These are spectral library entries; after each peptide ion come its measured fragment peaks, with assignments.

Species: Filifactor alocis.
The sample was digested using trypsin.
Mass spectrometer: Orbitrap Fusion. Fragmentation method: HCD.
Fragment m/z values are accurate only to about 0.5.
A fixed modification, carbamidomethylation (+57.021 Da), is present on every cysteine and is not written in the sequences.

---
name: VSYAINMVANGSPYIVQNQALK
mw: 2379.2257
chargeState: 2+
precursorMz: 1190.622
m_z: [246.0, 322.2, 345.1, 350.1, 417.2, 421.2, 459.2, 529.3, 531.2, 532.2, 534.3, 573.3, 631.3, 632.2, 648.3, 649.2, 662.2, 666.3, 680.0, 684.2, 701.4, 702.4, 703.2, 744.3, 745.2, 761.5, 762.3, 771.3, 779.4, 780.3, 800.3, 801.5, 826.6, 834.2, 846.3, 913.2, 914.7, 921.2, 931.1, 932.5, 949.1, 1046.5, 1172.6, 1173.5, 1174.5, 1175.6, 1260.6, 1261.5, 1262.6, 1300.6, 1317.6, 1318.6, 1431.6, 1432.7, 1433.6, 1485.7, 1502.6, 1503.6, 1504.6, 1585.9, 1601.6, 1602.7, 1603.7, 1627.7]
I: [8, 22, 10, 14, 16, 40, 15, 9, 14, 9, 15, 17, 13, 8, 11, 16, 8, 15, 16, 16, 39, 15, 8, 10, 10, 10, 22, 8, 38, 14, 36, 18, 8, 9, 8, 17, 11, 8, 8, 13, 9, 8, 12, 100, 44, 17, 14, 11, 9, 9, 43, 37, 46, 33, 10, 15, 58, 44, 31, 10, 23, 27, 9, 9]
ion: [null, "a3", null, "b3", null, "b4", "y4", null, null, null, "b5", "y5", "b6-17", null, "b6", null, null, null, null, "y6-17", "y6", "y6 iso1", null, null, null, null, "b7-17", null, "b7", "b7 iso1", "y7", "y7 iso1", null, null, null, "y8", null, "a9", "b9-18", "b9-17", null, "b10-17", null, "y10", "y10 iso1", null, "y11", "y11 iso1", null, "y12-17", "y12", "y12 iso1", "y13", "y13 iso1", null, "y14-17", "y14", "y14 iso1", null, null, "y15", "y15 iso1", null, null]
Confidence: 99%

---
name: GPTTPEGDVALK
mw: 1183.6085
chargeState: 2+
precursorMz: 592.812
m_z: [147.0, 155.0, 181.0, 185.0, 199.1, 211.1, 215.2, 221.0, 228.0, 238.1, 256.1, 260.1, 285.0, 289.0, 294.1, 295.1, 311.1, 312.1, 313.1, 321.2, 322.0, 329.1, 331.3, 339.1, 355.0, 357.2, 358.6, 399.1, 414.8, 430.3, 456.3, 465.3, 484.8, 497.9, 504.2, 507.7, 551.4, 555.8, 557.3, 565.6, 566.4, 569.3, 574.8, 602.4, 603.4, 654.4, 682.3, 683.3, 731.3, 764.8, 783.4, 810.4, 814.3, 815.3, 827.7, 828.4, 829.4, 885.2, 895.4, 929.4, 930.4, 994.4, 1030.4, 1031.4]
I: [7, 15, 4, 4, 4, 5, 2, 5, 4, 7, 10, 2, 6, 4, 3, 4, 5, 5, 4, 17, 2, 4, 5, 22, 31, 7, 3, 5, 15, 6, 4, 4, 6, 7, 2, 2, 2, 3, 4, 9, 4, 7, 9, 5, 3, 2, 6, 2, 4, 4, 2, 3, 5, 3, 4, 100, 32, 2, 5, 14, 5, 3, 13, 6]
ion: ["y1", "b2", null, null, null, null, null, null, "a3", "b3-18", "b3", "y2", null, null, null, null, null, null, null, null, null, "a4", "y3", "b4-18", null, "b4", null, null, "y8^2", "y4", null, null, null, null, null, null, null, null, null, null, null, null, null, "y6", null, null, null, null, "y7", null, null, "y8-18", null, null, null, "y8", "y8 iso1", null, null, "y9", "y9 iso1", null, "y10", "y10 iso1"]
Confidence: 99%